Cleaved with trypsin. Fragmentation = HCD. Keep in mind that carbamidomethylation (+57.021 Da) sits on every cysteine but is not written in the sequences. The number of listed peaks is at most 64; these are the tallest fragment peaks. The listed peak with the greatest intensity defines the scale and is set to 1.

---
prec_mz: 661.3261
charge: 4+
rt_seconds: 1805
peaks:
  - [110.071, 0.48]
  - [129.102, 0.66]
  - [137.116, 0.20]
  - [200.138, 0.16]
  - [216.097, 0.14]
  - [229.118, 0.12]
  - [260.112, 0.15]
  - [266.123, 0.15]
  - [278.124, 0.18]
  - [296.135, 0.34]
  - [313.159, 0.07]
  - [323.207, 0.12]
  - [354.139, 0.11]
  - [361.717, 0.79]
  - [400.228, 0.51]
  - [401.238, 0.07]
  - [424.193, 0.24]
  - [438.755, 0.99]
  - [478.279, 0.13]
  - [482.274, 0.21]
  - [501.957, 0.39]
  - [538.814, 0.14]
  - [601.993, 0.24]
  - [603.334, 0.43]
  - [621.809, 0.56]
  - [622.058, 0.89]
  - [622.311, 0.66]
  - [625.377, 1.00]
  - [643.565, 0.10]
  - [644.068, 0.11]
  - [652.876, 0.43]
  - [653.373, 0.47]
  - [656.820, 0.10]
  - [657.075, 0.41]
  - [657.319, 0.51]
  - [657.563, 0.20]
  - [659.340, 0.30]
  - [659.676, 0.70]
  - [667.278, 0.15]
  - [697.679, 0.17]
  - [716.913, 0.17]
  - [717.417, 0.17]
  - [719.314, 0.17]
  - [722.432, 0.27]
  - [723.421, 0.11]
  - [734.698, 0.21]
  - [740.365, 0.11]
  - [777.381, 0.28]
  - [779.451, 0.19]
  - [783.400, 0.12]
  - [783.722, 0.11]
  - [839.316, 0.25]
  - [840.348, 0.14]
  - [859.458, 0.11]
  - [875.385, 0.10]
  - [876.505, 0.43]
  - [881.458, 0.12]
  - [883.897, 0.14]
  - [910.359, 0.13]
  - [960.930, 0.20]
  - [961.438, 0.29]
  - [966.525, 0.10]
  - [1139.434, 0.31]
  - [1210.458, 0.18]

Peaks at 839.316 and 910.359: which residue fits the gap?
Observed difference: 71.043. Matching residue: alanine (A). Residue mass: 71.037.

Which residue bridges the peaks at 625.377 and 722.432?
Taking the difference yields 97.055, in agreement with proline (P), residue mass 97.053.

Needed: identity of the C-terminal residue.
R = arginine.

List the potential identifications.
ASHQQN(deam)GDAGGDAKVELSPGPPKPAGR (90%) / ASHQQ(deam)NGDAGGDAKVELSPGPPKPAGR (5%)

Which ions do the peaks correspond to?
y4 400.228; y6 625.377; y7 722.432; y7^2 361.717; y8 779.451; y9 876.505; y9^2 438.755; y10^2 482.274; y11^2 538.814; y12^2 603.334; y13^2 652.876; y14^2 716.913; y14^3 478.279; y15^3 501.957; y19^3 601.993; y21^3 659.340; y22^3 697.679; y23^3 740.365; y25^4 621.809; y26^4 643.565; b3 296.135; b4 424.193; b6 667.278; b8 839.316; b9 910.359; b12 1139.434; b13 1210.458; b15^2 719.314; b18^2 883.897; b20^2 960.930; b3-18 278.124; b7-17^2 354.139; b18-17^2 875.385; p-18^4 656.820; p-17^4 657.075; int. AK 200.138; int. VE 229.118; int. HQ 266.123; int. PPK 323.207; H immonium 110.071; y25^4 isotope 622.058; y25^4 2nd isotope 622.311; y13^2 isotope 653.373; y14^2 isotope 717.417; b20^2 isotope 961.438